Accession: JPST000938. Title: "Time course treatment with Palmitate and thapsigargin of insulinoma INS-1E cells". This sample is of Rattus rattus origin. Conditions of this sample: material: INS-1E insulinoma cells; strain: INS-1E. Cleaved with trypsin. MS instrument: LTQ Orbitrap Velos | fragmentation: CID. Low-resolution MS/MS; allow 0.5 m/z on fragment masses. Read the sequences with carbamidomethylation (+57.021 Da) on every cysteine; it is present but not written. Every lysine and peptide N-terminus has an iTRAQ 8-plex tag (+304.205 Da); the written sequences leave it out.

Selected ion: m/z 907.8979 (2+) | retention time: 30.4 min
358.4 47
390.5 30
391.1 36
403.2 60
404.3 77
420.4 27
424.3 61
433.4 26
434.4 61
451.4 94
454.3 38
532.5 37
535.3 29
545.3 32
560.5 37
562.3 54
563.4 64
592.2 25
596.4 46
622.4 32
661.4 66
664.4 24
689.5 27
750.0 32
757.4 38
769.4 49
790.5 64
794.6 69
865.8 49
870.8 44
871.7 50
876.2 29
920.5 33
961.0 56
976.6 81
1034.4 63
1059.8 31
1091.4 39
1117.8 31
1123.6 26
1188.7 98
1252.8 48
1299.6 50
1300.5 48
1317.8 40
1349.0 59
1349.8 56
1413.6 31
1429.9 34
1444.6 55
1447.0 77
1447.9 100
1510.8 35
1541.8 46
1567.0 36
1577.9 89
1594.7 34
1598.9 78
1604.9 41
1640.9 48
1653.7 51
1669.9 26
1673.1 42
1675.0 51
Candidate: EEEM[Oxidation]GEEEEVER
Confidence: very strong
Could also be: none
Mods: oxidation on M4 | Formula: C65[13C]7H115N18[15N]O33S | Bonds covered: 9 of 11 | From protein: Chromodomain-helicase-DNA-binding protein 4 (Chd4, E9PU01) | Residues: 1289-1300 | Precursor neutral mass: 1813.781 Da | Order not fixed by the main ion series: G5-E6, V10-E11
Peak annotations:
403.2 → y3
434.4 → b1
532.5 → y4
535.3 → a2
562.3 → y9 2+
563.4 → b2
661.4 → y5
664.4 → a3
790.5 → y6
976.6 → y8
1123.6 → y9
1252.8 → y10
1640.9 → b11